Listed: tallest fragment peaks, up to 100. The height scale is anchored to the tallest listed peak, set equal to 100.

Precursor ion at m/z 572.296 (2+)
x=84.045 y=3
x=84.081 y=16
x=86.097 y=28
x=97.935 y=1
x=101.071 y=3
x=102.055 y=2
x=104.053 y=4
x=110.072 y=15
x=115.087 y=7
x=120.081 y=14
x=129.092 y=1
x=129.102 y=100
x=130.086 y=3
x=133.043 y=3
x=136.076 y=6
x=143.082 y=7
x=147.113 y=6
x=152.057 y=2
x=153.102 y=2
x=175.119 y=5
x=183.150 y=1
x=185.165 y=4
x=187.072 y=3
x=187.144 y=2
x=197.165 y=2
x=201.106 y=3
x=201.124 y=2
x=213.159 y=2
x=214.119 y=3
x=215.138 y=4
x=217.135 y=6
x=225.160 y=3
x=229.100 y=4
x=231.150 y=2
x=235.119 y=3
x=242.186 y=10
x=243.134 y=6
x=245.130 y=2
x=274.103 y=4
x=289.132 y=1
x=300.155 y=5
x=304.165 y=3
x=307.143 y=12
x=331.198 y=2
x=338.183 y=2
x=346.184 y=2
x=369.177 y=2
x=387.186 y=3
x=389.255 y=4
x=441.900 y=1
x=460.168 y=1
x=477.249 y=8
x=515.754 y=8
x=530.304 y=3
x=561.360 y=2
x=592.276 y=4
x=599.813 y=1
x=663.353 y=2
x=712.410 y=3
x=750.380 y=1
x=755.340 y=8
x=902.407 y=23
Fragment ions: 129.102 = y1-H2O, 86.097 = immonium L/I, 902.407 = y7, 84.081 = immonium K-NH3, 120.081 = immonium F, 307.143 = y2, 242.186 = b2, 515.754 = y8++, 755.340 = y6, 477.249 = y4, 136.076 = immonium Y, 147.113 = y1, 389.255 = b3, 592.276 = y5, 130.086 = y1-NH3, 133.043 = immonium C(cam), 225.160 = b2-NH3, 289.132 = y2-H2O
First choice: LKFYDGLC(cam)K (prob. 99%)
Theoretical neutral mass: 1142.5794 Da | Protein: Nucleoside diphosphate kinase (NEMVEDRAFT_v1g169568, A7SE68) | Location: 58-66 | Precursor neutral mass: 1142.577 Da

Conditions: The sample analysed here came from Nematostella vectensis. The proteins were cleaved with trypsin. Fragmentation was carried out by HCD, with Q Exactive as the instrument.